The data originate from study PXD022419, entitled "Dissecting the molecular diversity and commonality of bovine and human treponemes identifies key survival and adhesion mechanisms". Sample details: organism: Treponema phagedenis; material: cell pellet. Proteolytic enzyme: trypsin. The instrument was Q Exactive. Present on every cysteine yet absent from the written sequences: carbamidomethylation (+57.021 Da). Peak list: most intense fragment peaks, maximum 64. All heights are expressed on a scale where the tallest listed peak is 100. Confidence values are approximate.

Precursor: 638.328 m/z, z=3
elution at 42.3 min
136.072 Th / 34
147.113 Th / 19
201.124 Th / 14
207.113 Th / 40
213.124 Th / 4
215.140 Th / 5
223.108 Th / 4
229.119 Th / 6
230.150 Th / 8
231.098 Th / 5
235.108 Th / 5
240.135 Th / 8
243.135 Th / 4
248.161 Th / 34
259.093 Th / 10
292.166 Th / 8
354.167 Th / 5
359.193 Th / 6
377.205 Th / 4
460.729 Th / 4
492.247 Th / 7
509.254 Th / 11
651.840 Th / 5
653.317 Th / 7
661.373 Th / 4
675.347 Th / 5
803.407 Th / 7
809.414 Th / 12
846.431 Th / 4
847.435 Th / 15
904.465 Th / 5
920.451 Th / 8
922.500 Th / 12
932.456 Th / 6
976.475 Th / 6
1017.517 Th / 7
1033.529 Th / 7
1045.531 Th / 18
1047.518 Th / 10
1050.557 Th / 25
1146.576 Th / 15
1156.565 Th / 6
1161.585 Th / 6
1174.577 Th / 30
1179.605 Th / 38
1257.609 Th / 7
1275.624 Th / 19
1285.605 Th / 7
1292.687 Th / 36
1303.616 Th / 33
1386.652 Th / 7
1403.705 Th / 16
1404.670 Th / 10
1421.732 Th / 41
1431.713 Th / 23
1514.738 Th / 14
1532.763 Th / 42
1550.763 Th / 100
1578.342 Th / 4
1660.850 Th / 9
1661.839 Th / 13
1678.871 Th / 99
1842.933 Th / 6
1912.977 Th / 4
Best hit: AYKEELEQLRFEETK
Match confidence: 99%
Molecular formula: C85H133N21O29 | Monoisotopic mass: 1911.9578 Da | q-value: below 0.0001 | Source protein: Chaperone protein ClpB (clpB, A0AAE6ITN5) | Neutral mass: 1911.962 Da
Annotation:
- y_1 +K, 147.113
- y_2 +T, 248.161
- y_3 +E, 377.205
- y_5 +FE, 653.317
- y_6 +R, 809.414
- y_7 +L, 922.500
- y_8 +Q, 1050.557
- y_9 +E, 1179.605
- y_10 +L, 1292.687
- y_11 +E, 1421.732
- y_12 +E, 1550.763
- y_13 +K, 1678.871
- b_2 +AY, 235.108
- b_4 +KE, 492.247
- y_2-H2O, 230.150
- y_3-H2O, 359.193
- y_8-NH3, 1033.529
- y_9-H2O, 1161.585
- y_11-H2O, 1403.705
- y_12-H2O, 1532.763
- y_13-H2O, 1660.850
- y_13-NH3, 1661.839
- a_2, 207.113
- prec, 1912.977
- internal-EL-CO, 215.140
- internal-ET, 231.098
- internal-EL, 243.135
- internal-EE, 259.093
- internal-YK, 292.166